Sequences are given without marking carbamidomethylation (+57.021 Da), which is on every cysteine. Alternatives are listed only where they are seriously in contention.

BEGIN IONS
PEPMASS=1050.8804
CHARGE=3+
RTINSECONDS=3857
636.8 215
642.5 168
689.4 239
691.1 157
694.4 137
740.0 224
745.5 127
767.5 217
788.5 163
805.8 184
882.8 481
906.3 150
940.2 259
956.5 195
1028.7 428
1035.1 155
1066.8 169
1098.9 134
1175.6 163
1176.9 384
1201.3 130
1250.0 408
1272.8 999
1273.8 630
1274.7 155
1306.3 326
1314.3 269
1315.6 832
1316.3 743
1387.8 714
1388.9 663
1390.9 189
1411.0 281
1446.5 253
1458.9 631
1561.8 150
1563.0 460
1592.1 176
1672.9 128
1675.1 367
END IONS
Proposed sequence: TVIDNVEGKPVQVVLTADPDFYDIFIDK
Confidence: high, 90%
Calculated mass: 3149.6172 Da
Share of listed intensity explained: 53%
Cleavages seen: 10 of 27
Protein's organism: Acanthamoeba castellanii
Neutral mass: 3149.619 Da
Assigned peaks:
- y9, 1175.6
- y10, 1272.8
- y10(2+), 636.8
- y11, 1387.8
- y11(2+), 694.4
- y12, 1458.9
- y14, 1672.9
- b6, 642.5
- b9, 956.5
- b14(2+), 740.0
- b15, 1592.1
- b17(2+), 882.8
- b18(2+), 940.2
- b22(2+), 1201.3
- b24(2+), 1315.6
- b23-18(2+), 1250.0
- b24-18(2+), 1306.3
- y10 iso1, 1273.8

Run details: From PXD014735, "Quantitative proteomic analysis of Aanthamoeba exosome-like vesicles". Biological source: Acanthamoeba castellanii. Recorded for this sample: strain: ATCC 30010; material: extracellular vesicles from culture supernatant; medium: PYG medium (proteose peptone yeast extract glucose); extract: exosome-like vesicle protein, trypsin digest, desalted. The digestion used trypsin. Acquired on LTQ Orbitrap with CID. Fragments were measured at unit resolution, so match them within 0.5 m/z.